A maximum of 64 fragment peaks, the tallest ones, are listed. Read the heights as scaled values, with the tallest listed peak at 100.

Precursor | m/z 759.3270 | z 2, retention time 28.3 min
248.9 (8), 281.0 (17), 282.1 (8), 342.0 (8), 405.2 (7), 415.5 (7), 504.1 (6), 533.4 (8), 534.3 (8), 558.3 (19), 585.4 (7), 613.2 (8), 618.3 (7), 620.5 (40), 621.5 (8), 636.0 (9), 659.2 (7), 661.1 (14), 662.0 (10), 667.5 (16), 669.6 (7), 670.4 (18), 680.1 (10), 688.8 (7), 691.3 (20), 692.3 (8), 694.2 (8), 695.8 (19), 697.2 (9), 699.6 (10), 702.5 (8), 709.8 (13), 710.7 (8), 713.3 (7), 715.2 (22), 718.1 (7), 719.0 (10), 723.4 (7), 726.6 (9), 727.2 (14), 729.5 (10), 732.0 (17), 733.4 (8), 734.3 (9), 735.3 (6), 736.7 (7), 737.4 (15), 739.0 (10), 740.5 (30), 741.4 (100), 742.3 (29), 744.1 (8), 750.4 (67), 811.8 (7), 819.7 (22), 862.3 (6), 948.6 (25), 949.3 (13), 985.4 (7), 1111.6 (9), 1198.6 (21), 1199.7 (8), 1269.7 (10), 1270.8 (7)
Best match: M(+15.99)TASYEQASQETR, 99%
Mods: oxidation on M1
Formula: C60H96N18O26S
Matched intensity: 30%
Backbone bonds with an ion: 9 of 12
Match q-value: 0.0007
Protein match: Retroelement silencing factor 1 (RESF1, Q9HCM1)
Protein positions: 1310-1322
Taxon: Homo sapiens
Peaks accounted for: 405.2 (y3 +ETR), 533.4 (y4 +Q), 620.5 (y5 +S), 691.3 (y6 +A), 819.7 (y7 +Q), 948.6 (y8 +E), 1111.6 (y9 +Y), 1198.6 (y10 +S), 1269.7 (y11 +A), 985.4 (b9), 750.4 (parent-H2O^2+), 621.5 (y5 13C), 692.3 (y6 13C), 1199.7 (y10 13C), 1270.8 (y11 13C)

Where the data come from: The sample derives from Homo sapiens. The peptides result from digestion with trypsin. The spectra come from LTQ Orbitrap Velos, and fragmentation was by CID. MS2 resolution: low (0.5 m/z tolerance).